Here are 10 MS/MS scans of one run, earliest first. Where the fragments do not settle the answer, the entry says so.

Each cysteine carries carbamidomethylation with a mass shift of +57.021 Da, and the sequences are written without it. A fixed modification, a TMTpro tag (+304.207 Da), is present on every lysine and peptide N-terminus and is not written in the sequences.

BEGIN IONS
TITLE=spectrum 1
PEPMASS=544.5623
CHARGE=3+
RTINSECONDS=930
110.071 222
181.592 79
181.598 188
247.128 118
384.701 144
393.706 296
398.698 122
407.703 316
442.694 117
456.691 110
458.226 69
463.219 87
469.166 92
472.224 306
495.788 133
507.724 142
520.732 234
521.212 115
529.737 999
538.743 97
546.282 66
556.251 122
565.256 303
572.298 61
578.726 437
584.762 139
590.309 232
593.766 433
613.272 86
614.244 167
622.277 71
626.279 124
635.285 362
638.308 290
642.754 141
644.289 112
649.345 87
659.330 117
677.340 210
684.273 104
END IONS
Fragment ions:
247.13,y2 +LD
456.69,b5^2
521.21,b6^2 +E
578.73,b7^2 +D
614.24,b8^2 +A
642.75,b9^2 +G
590.31,b3-H3PO4
677.34,b4-H3PO4
407.70,b5-H3PO4^2
472.22,b6-H3PO4^2
529.74,b7-H3PO4^2
565.26,b8-H3PO4^2
593.77,b9-H3PO4^2
644.29,b10-H3PO4^2
684.27,b10-H2O^2
469.17,int(DSHE)
110.07,imm H
Ranking:
#1 T(+79.97)SDSHEDAGTLD: tentative, 50%
#2 TS(+79.97)DSHEDAGTLD: tentative, 40%
#3 TSDS(+79.97)HEDAGTLD: doubtful, 10%
The doubt is over which residue is modified.
Protein: Myosin-binding protein C, cardiac-type (Mybpc3, Q3UIK0); Organism: Mus musculus

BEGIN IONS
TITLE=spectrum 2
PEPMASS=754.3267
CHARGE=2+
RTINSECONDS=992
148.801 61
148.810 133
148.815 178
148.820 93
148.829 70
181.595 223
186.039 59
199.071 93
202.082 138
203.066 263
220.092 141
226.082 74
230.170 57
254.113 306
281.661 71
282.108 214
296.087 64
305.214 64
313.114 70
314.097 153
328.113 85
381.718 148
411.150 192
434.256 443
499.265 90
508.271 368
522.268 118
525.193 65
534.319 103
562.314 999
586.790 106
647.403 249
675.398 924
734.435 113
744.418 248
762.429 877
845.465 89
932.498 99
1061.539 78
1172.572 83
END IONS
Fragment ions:
220.09,y2 +NS
434.26,b1 +E
562.31,b2 +Q
675.40,b3 +L
762.43,b4 +S
202.08,y2-H2O
203.07,y2-NH3
744.42,b4-H2O
845.47,b5-H2O
932.50,b6-H3PO4
1061.54,b7-H3PO4
534.32,a2
647.40,a3
734.44,a4
305.21,whole tag
Ranking:
#1 EQLSTS(+79.97)EENS: leaning, 80%
#2 EQLST(+79.97)SEENS: doubtful, 15%
The doubt is over which residue is modified.
Protein: Alpha-S2-casein (CSN1S2, P02663); Organism: Bos taurus

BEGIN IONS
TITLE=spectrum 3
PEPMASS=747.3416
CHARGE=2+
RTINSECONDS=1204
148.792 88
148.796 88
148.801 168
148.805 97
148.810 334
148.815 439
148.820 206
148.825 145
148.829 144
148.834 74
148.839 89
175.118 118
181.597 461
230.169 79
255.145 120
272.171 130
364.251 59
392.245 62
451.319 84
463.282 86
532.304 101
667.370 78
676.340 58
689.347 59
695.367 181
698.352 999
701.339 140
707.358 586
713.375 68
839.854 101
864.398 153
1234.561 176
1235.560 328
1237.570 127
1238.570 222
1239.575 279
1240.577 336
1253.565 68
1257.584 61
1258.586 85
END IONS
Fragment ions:
175.12,y1 +R
272.17,y2 +P
701.34,y6
864.40,y7 +Y
392.25,b1 +S
463.28,b2 +A
255.15,y2-NH3
532.30,b3-H3PO4
695.37,b4-H3PO4
364.25,a1
698.35,prec-H3PO4^2
Ranking:
#1 SAS(+79.97)YPCATPR: confident, 99%
Precursor mass error: -1.3 ppm; Explained intensity: 30%; Protein: Autophagy-related protein 9A (Atg9a, Q68FE2); Organism: Mus musculus

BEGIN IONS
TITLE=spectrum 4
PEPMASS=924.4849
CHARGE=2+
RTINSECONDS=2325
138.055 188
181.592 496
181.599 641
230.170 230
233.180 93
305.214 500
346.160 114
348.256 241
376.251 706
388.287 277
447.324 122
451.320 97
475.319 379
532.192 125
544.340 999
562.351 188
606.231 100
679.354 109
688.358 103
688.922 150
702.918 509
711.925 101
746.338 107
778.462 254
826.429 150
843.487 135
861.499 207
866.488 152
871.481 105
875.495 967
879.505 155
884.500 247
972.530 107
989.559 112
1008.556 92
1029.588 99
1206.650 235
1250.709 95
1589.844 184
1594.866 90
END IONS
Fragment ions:
346.16,y3 +PTE
778.46,y4 +K
879.51,y5 +T
1008.56,y6 +E
1206.65,y8 +PT
376.25,b1 +A
475.32,b2 +V
861.50,y5-H2O
544.34,b3-H3PO4
871.48,b6-H3PO4
972.53,b7-H3PO4
702.92,b8-H3PO4^2
348.26,a1
447.32,a2
875.50,prec-H3PO4^2
305.21,whole tag
Ranking:
#1 AVS(+79.97)PTETKPTE: fairly confident, 95%
Precursor mass error: -1.2 ppm; Explained intensity: 57%; Protein: Titin (Ttn, A2ASS6); Organism: Mus musculus

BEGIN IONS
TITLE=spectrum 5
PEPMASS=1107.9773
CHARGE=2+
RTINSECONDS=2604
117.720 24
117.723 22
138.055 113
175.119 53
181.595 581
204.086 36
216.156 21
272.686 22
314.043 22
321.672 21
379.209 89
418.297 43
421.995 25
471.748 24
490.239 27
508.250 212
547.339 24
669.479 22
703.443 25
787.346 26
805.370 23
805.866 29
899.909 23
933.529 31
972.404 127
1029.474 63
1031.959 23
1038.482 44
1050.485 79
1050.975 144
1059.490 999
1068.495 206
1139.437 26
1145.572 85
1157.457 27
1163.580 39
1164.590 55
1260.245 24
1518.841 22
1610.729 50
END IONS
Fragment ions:
175.12,y1 +R
379.21,y3 +FG
508.25,y4 +E
972.40,y8
418.30,b1 +I
547.34,b2 +E
703.44,b3 +R
490.24,y4-H2O
1145.57,b7-H3PO4
805.37,b11-H3PO4^2
805.87,b11-H3PO4^2 13C
Ranking:
#1 IEREES(+79.97)DGEYDEFGR: confident, 99%
Precursor mass error: -1.7 ppm; Explained intensity: 21%; Protein: Zinc finger Ran-binding domain-containing protein 2 (Zranb2, Q9R020); Organism: Mus musculus

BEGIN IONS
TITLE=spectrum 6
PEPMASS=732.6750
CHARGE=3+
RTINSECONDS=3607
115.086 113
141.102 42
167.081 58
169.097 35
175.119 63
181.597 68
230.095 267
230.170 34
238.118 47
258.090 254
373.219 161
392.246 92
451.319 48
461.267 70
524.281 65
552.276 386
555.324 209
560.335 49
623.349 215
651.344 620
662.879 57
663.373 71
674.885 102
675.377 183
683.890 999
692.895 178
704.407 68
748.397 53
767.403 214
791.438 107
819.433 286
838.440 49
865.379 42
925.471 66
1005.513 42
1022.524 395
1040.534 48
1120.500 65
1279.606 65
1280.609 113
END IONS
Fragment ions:
175.12,y1 +R
373.22,y3 +PT
865.38,y7
1120.50,y10 +PSA
392.25,b1 +S
552.28,b2 +C
651.34,b3 +V
748.40,b4 +P
819.43,b5 +A
555.32,y5-H3PO4
767.40,y7-H3PO4
838.44,y8-H3PO4
925.47,y9-H3PO4
1022.52,y10-H3PO4
1279.61,y12-H3PO4
524.28,a2
623.35,a3
791.44,a5
141.10,int(PA-CO)
169.10,int(PA)
230.10,int(PC-CO)
258.09,int(PC)
Ranking:
#1 SCVPAPCPSAPDLS(+79.97)PTR: confident, 99%
Precursor mass error: -2.1 ppm; Explained intensity: 61%; Protein: Isoform 5 of Sorbin and SH3 domain-containing protein 2 (Sorbs2, Q3UTJ2-5); Organism: Mus musculus

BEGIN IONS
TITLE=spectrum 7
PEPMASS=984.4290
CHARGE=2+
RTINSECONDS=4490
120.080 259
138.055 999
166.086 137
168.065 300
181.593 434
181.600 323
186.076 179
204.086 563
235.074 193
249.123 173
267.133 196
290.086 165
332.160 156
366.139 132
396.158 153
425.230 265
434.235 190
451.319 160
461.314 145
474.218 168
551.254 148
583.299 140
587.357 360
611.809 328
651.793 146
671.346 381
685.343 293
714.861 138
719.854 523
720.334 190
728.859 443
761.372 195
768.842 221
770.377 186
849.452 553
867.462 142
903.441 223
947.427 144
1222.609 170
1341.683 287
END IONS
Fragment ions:
166.09,y1 +F
267.13,y2 +T
461.31,b1 +R
947.43,b5
249.12,y2-H2O
396.16,y3-H2O
587.36,b3-H3PO4
849.45,b5-H3PO4
551.25,b7-H2O^2
583.30,b9-H3PO4^2
1222.61,b10-H3PO4
611.81,b10-H3PO4^2
651.79,b10-H2O^2
728.86,b12-H3PO4^2
768.84,b12-H2O^2
120.08,imm F
Ranking:
#1 RGS(+79.97)FDATGSGFSM(+15.99)TF: leaning, 75%
#2 RGSFDATGS(+79.97)GFSM(+15.99)TF: doubtful, 10%
#3 another sequence or form: doubtful, 15%
The doubt is over which residue is modified.
Protein: Plectin (Plec, Q9QXS1); Organism: Mus musculus

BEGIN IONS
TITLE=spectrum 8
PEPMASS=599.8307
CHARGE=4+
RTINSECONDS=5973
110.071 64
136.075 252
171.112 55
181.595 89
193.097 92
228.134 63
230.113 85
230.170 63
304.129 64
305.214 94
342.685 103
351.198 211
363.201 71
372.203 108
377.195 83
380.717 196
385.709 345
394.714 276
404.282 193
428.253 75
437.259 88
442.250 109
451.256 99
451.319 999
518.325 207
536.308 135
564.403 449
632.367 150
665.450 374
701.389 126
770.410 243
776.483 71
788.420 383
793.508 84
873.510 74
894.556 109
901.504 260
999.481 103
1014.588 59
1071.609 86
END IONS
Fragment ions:
451.32,y1 +K
564.40,y2 +L
665.45,y3 +T
793.51,y4 +Q
894.56,y5 +T
404.28,b1 +V
518.33,b2 +N
632.37,b3 +N
999.48,b6 +S(+79.97)SL
776.48,y4-NH3
701.39,b4-H3PO4
788.42,b5-H3PO4
901.50,b6-H3PO4
1014.59,b7-H3PO4
1071.61,b8-H3PO4
171.11,int(IG)
228.13,int(GLG)
230.11,int(TQ)
136.08,imm Y
305.21,whole tag
Ranking:
#1 VNNS(+79.97)SLIGLGYTQTLK: fairly confident, 95%
Precursor mass error: -3.0 ppm; Explained intensity: 62%; Protein: Non-selective voltage-gated ion channel VDAC1 (Vdac1, Q60932); Organism: Mus musculus

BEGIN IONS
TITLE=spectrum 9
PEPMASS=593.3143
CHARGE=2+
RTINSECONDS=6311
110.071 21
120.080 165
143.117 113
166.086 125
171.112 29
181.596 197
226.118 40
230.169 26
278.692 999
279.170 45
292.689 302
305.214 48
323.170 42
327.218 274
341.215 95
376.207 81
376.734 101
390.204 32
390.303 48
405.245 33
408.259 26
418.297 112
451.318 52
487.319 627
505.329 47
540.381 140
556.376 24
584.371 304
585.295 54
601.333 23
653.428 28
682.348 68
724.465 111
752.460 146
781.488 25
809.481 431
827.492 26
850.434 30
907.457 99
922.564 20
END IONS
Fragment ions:
166.09,y1 +F
279.17,y2 +L
601.33,y6
418.30,b1 +L
585.30,b2 +S(+79.97)
682.35,b3 +P
850.43,b5 +PA
907.46,b6 +G
487.32,b2-H3PO4
584.37,b3-H3PO4
752.46,b5-H3PO4
809.48,b6-H3PO4
922.56,b7-H3PO4
390.30,a1
143.12,int(GL-CO)
171.11,int(GL)
226.12,int(PAG)
323.17,int(PPAG)
120.08,imm F
305.21,whole tag
Ranking:
#1 LS(+79.97)PPAGLF: confident, 99%
Precursor mass error: -2.3 ppm; Explained intensity: 49%; Protein: Signal transducer and activator of transcription 5A (Stat5a, P42230); Organism: Mus musculus

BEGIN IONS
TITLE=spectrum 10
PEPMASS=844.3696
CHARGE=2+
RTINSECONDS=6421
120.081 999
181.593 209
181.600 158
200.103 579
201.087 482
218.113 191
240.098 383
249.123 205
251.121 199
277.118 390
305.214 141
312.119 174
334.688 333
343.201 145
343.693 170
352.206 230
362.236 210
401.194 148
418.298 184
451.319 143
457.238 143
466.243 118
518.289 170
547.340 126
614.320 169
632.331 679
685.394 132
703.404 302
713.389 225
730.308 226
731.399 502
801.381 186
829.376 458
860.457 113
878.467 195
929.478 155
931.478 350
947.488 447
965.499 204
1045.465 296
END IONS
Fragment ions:
218.11,y2 +QA
362.24,b1 +G
730.31,b4 +SS(+79.97)N
829.38,b5 +V
200.10,y2-H2O
201.09,y2-NH3
518.29,b3-H3PO4
632.33,b4-H3PO4
731.40,b5-H3PO4
878.47,b6-H3PO4
965.50,b7-H3PO4
1045.47,b7-H2O
801.38,a5
249.12,int(FE-CO)
277.12,int(FE)
120.08,imm F
305.21,whole tag
Ranking:
#1 GSS(+79.97)NVFSMFEQA: tentative, 55%
#2 GS(+79.97)SNVFSMFEQA: tentative, 40%
The doubt is over which residue is modified.
Protein: Myosin regulatory light chain 2, atrial isoform (Myl7, Q9QVP4); Organism: Mus musculus

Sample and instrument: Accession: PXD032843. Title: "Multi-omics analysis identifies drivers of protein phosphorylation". Species sampled: Mus musculus. For digestion, trypsin was used. How were the ions fragmented? By HCD.